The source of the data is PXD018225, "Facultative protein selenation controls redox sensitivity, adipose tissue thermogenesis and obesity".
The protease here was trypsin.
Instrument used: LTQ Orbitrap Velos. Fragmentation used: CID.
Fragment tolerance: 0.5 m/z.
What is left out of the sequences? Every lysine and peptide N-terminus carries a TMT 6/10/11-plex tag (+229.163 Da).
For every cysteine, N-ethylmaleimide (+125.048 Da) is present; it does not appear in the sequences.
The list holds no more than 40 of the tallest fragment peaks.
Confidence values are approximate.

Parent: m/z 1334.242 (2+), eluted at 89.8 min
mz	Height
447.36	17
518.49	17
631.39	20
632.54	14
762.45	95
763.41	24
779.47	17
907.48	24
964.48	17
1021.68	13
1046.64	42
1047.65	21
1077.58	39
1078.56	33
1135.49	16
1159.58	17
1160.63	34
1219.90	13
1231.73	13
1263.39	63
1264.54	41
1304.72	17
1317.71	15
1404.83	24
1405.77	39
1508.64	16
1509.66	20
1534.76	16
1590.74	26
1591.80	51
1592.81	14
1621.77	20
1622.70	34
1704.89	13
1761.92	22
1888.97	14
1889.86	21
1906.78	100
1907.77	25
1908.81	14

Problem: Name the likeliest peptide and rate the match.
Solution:
  VFSSEQGLGESSALSQSIIAAK - 99%

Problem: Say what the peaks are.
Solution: 1263.39 -> b10, 1046.64 -> y8, 1264.54 -> b10 iso1, 1077.58 -> b8, 1078.56 -> b8 iso1, 1590.74 -> y14, 907.48 -> b6, 1404.83 -> y12, 1047.65 -> y8 iso1, 1621.77 -> b14, 631.39 -> y4, 518.49 -> y3, 779.47 -> b5, 1159.58 -> y9, 964.48 -> b7, 447.36 -> y2, 1508.64 -> b13, 1317.71 -> y11, 1888.97 -> y17